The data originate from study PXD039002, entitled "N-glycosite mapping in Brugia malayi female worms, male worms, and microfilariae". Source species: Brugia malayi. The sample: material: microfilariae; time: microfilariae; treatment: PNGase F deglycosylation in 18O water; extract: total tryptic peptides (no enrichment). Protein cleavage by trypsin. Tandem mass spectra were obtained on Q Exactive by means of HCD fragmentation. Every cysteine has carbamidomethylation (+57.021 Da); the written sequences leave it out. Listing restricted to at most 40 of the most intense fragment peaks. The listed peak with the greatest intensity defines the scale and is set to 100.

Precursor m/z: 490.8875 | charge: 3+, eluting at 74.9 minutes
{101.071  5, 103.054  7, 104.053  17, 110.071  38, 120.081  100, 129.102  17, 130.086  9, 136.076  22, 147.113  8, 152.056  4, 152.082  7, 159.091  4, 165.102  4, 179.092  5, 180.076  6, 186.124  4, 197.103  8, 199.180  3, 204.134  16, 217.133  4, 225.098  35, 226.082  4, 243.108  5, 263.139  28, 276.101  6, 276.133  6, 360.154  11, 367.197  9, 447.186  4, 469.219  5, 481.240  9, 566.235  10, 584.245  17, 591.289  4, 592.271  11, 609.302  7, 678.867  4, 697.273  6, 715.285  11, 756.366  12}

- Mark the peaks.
  147.113 [y1], 204.134 [y2], 367.197 [y3], 481.240 [y4], 609.302 [y5], 756.366 [y6], 225.098 [b2], 469.219 [b4], 584.245 [b5], 715.285 [b6], 129.102 [y1-18], 130.086 [y1-17], 186.124 [y2-18], 592.271 [y5-17], 566.235 [b5-18], 697.273 [b6-18], 197.103 [a2], 243.108 [QN internal], 276.133 [FQ internal], 360.154 [PFD internal], 447.186 [SPFD internal], 101.071 [imm(Q)], 104.053 [imm(M)], 110.071 [imm(H)], 120.081 [imm(F)], 136.076 [imm(Y)]

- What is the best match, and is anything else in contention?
  HSPFDMFQNYGK - 99%

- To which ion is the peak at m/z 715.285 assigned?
  The ion at m/z 715.285 is b6, corresponding to the first 6 residues (HSPFDM), charge 1+.

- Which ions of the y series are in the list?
  y1, y2, y3, y4, y5 and y6.

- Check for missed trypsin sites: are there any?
  No, none.

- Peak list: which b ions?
  b2, b4, b5 and b6.